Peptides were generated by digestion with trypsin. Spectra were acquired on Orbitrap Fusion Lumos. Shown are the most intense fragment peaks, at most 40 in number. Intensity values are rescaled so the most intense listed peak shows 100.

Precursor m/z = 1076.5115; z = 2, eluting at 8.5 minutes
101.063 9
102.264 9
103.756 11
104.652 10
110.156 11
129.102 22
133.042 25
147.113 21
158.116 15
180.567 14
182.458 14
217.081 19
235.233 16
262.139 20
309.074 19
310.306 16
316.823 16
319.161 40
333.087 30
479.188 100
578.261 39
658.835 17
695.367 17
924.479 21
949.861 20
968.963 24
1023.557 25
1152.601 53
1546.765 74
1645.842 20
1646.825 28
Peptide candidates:
#1 TDVQRPQVVEYC[Carbamidomethyl]VVC[Carbamidomethyl]GDK [confident]
Mods: carbamidomethylation on C12 and carbamidomethylation on C15
Monoisotopic mass: 2151.0089 Da
Precursor error: -0.2 ppm
Share of listed intensity explained: 54%
Backbone bonds with an ion: 9 of 17
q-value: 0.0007
Peaks accounted for:
101.063 9 unassigned
102.264 9 unassigned
103.756 11 unassigned
104.652 10 unassigned
110.156 11 unassigned
129.102 22 y1-H2O
133.042 25 C(cam) immonium
147.113 21 y1
158.116 15 unassigned
180.567 14 unassigned
182.458 14 unassigned
217.081 19 b2
235.233 16 unassigned
262.139 20 y2
309.074 19 unassigned
310.306 16 unassigned
316.823 16 unassigned
319.161 40 y3
333.087 30 int C[Carbamidomethyl]GD
479.188 100 y4
578.261 39 y5
658.835 17 unassigned
695.367 17 unassigned
924.479 21 b8
949.861 20 unassigned
968.963 24 unassigned
1023.557 25 b9
1152.601 53 b10
1546.765 74 unassigned
1645.842 20 unassigned
1646.825 28 unassigned